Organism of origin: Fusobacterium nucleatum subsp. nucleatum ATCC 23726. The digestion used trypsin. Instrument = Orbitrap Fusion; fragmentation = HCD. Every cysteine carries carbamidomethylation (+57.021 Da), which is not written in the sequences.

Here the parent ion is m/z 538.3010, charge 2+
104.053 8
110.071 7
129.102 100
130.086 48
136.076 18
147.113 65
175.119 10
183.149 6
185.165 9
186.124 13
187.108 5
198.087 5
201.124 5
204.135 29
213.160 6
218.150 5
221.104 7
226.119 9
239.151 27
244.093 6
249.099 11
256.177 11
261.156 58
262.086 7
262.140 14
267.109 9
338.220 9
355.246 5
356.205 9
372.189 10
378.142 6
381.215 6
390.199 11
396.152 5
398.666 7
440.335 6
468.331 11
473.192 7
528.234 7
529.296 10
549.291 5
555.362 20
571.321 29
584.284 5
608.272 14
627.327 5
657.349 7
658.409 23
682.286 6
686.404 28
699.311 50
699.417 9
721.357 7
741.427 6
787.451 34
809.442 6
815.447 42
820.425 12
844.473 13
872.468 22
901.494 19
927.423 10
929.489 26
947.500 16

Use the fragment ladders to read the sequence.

From precursor m/z 538.3010 and charge 2+, the neutral mass comes to 1074.587 Da.

Beginning at water plus a proton (19.018), read the y ions from the C-terminus:
y1 147.113: +128.095 = K
y2 204.135: +57.022 = G
y3 261.156: +57.021 = G
y4 390.199: +129.043 = E
y6 608.272: +218.073 = possibly A + M(+15.99), or M + S
y7 721.357: +113.085 = L/I
y8 820.425: +99.068 = V
Delta mass, final y ion to intact peptide (MH+): 255.17 = possibly R + V

b series (read from the N-terminus; start 1.007, a proton):
b2 256.177: +255.170 = possibly R + V
b3 355.246: +99.069 = V
b4 468.331: +113.085 = L/I
b5 555.362: +87.031 = S
b6 686.404: +131.042 = M
b7 815.447: +129.043 = E
b8 872.468: +57.021 = G
b9 929.489: +57.021 = G
Going from the last b ion to the whole peptide (MH+ minus water): 128.10 = K

Putting the steps together: {255.170}VLSMEGGK. This is not a full sequence. Any L could be I.

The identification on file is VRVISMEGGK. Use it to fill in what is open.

255.170 Da is VR, whose residues add up to 255.170.
Calculated mass 1074.586 Da; observed 1074.587 Da.

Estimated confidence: confident, 99%
Ion assignments:
  104.053 imm(M)
  129.102 y1-H2O
  130.086 y1-NH3
  147.113 y1
  185.165 internal VI-CO
  186.124 y2-H2O
  187.108 y2-NH3
  201.124 internal IS
  204.135 y2
  213.160 internal VI
  239.151 b2-NH3
  244.093 internal EGG
  256.177 b2
  261.156 y3
  338.220 b3-NH3
  355.246 b3
  372.189 y4-H2O
  390.199 y4
  440.335 a4
  468.331 b4
  529.296 prec-H2O²⁺
  555.362 b5
  608.272 y6
  658.409 a6
  686.404 b6
  721.357 y7
  787.451 a7
  815.447 b7
  820.425 y8
  844.473 a8
  872.468 b8
  901.494 a9
  929.489 b9